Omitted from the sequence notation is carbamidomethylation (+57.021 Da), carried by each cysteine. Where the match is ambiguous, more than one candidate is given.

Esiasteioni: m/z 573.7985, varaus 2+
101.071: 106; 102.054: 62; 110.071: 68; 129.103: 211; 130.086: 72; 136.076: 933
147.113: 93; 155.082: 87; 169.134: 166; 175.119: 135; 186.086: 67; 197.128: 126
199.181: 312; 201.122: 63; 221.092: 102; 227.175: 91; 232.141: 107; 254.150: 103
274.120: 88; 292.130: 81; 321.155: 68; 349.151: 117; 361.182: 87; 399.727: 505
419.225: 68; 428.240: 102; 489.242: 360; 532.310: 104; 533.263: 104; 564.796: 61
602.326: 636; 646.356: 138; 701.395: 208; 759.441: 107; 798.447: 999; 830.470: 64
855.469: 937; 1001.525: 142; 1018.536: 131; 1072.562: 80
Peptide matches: {"GAYGPVLQEGR": "firm"}
PTMs: none | Theoretical neutral mass: 1145.5829 Da | Matched intensity: 78% | Source protein: Long-chain-fatty-acid--CoA ligase (VC_1985, Q9KQL3) | Position in protein: 240-250 | Order taken from the database: G1-A2
Fragment annotation:
175.12 → y1 +R
232.14 → y2 +G
361.18 → y3 +E
489.24 → y4 +Q
602.33 → y5 +L
701.40 → y6 +V
798.45 → y7 +P
399.73 → y7^2+
855.47 → y8 +G
428.24 → y8^2+
1018.54 → y9 +Y
292.13 → b3 +GAY
349.15 → b4 +G
274.12 → b3-H2O
101.07 → a2
321.16 → a4
564.80 → p-H2O^2+
155.08 → int(GP)
169.13 → int(PV-CO)
197.13 → int(PV)
221.09 → int(YG)
254.15 → int(GPV)
102.05 → E immonium
136.08 → Y immonium

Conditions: Sample species: Vibrio cholerae O1 biovar El Tor str. N16961. Recorded for this sample: strain: N16961; material: membrane fraction; fraction: gel band 10. The proteins were cleaved with trypsin. MS instrument: Orbitrap Fusion Lumos.